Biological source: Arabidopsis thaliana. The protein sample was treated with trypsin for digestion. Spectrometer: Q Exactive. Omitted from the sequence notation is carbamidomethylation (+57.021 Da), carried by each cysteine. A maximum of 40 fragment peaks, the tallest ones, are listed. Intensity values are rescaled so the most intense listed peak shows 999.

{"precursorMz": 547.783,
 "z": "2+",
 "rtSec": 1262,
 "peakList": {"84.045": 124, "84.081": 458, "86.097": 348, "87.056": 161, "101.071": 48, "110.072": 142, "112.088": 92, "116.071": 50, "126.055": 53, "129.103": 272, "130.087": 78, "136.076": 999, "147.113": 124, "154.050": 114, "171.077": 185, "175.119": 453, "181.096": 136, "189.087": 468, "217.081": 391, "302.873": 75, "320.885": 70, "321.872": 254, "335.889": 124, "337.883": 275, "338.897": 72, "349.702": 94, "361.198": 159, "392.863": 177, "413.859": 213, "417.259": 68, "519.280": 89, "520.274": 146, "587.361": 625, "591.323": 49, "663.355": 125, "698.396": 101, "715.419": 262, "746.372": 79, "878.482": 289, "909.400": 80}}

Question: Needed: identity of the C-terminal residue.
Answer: That is arginine (R).

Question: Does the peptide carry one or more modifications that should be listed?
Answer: Modifications to report: none.

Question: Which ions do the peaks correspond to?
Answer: 175.12 (y1), 417.26 (y3), 587.36 (y5), 715.42 (y6), 878.48 (y7), 217.08 (b2), 698.40 (y6-17), 349.70 (y6-17^2), 189.09 (a2), 84.05 (imm E-18), 84.08 (imm K-17), 86.10 (imm L/I), 87.06 (imm N), 101.07 (imm Q), 112.09 (imm R-17), 136.08 (imm Y)

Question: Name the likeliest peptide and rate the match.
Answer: SEYQGINKR
Confidence: 99%